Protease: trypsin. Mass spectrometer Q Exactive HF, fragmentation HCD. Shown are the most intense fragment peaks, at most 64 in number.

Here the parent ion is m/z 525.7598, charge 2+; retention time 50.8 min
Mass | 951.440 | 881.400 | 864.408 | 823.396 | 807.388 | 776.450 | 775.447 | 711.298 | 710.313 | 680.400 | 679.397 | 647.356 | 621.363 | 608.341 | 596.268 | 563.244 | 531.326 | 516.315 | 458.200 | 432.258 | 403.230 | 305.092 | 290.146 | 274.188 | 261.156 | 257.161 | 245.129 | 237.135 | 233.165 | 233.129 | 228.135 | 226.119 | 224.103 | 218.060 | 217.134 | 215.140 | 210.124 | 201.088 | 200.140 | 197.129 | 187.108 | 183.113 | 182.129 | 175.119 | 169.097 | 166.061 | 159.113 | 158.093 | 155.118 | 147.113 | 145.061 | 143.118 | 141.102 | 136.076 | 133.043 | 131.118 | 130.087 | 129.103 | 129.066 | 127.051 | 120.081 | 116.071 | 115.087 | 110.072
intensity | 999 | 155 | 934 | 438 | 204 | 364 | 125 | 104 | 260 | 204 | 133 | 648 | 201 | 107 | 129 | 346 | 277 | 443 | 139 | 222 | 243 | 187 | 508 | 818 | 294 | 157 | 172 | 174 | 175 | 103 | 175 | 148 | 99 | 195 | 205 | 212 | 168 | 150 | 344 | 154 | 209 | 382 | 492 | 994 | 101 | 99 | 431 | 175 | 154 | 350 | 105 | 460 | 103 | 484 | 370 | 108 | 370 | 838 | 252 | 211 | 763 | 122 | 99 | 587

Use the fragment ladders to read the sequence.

A neutral mass of 1049.505 Da follows from the precursor at m/z 525.7598 with charge 2+.

The y ions, taken from the C-terminus, build up from water plus a proton (19.018):
y1 175.119: +156.101 = R
y2 274.188: +99.069 = V
y3 403.230: +129.042 = E
y4 516.315: +113.085 = L/I
y5 647.356: +131.041 = M
y6 807.388: +160.032 = C(+57.02)
y7 864.408: +57.020 = G
y8 951.440: +87.032 = S
Last y ion to MH+: 99.07 = V

Assigned peptide VSGC[Carbamidomethyl]MLEVR, theoretical mass 1049.500 Da. Caveat: nothing in these steps tells L from I.

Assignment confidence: 99%
Peak annotations: imm. C(cam) 133.043, y1-NH3 158.093, a2 159.113, b2-H2O 169.097, y1 175.119, b2 187.108, b3-H2O 226.119, y2-NH3 257.161, y2 274.188, internal SGC[Carbamidomethyl] 305.092, y3 403.230, y4 516.315, y5 647.356, y6 807.388, y7 864.408, y8 951.440